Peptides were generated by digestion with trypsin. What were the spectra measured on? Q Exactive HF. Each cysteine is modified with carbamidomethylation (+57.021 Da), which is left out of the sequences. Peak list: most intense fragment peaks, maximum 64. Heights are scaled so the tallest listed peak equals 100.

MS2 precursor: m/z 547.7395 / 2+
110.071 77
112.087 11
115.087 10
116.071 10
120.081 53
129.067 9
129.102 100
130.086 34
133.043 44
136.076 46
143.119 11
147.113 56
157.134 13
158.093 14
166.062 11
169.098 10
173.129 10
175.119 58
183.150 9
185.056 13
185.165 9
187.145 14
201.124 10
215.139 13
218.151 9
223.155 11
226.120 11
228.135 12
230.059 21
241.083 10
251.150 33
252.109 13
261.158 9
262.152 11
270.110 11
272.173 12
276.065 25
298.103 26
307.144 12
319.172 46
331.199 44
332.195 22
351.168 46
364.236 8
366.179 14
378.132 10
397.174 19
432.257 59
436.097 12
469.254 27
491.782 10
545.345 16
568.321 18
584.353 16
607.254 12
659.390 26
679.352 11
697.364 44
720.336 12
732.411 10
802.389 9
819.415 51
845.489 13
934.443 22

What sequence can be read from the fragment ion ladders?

Precursor (2+) at m/z 547.7395: neutral mass 1093.464 Da.

Reading from the C-terminal end, the y series starts at water plus a proton (19.018):
y1 175.119: +156.101 = R
y2 262.152: +87.033 = S
y3 319.172: +57.020 = G
y4 432.257: +113.085 = L/I
y5 545.345: +113.088 = L/I
y6 659.390: +114.045 = N
y7 819.415: +160.025 = C(+57.02)
y8 934.443: +115.028 = D
From the end of the y ladder to the whole peptide (MH+): 160.03 = C(+57.02)

From the N-terminus, the b series, with one proton (1.007) as its origin:
b2 276.065: +275.058 = possibly C(+57.02) + D (order not shown)
b3 436.097: +160.032 = C(+57.02)

The match is CDCNILGSR (calculated mass 1093.464 Da). Telling L from I takes more than these masses.

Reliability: near certain, 99%
Ions assigned: y4 at 432.257; y1 at 175.119; y7 at 819.415; y3 at 319.172; a1 at 133.043; y6 at 659.390; b2 at 276.065; y8 at 934.443; y5 at 545.345; y1-NH3 at 158.093; b3 at 436.097; y2 at 262.152; R-NH3 immonium at 112.087; y7-NH3 at 802.389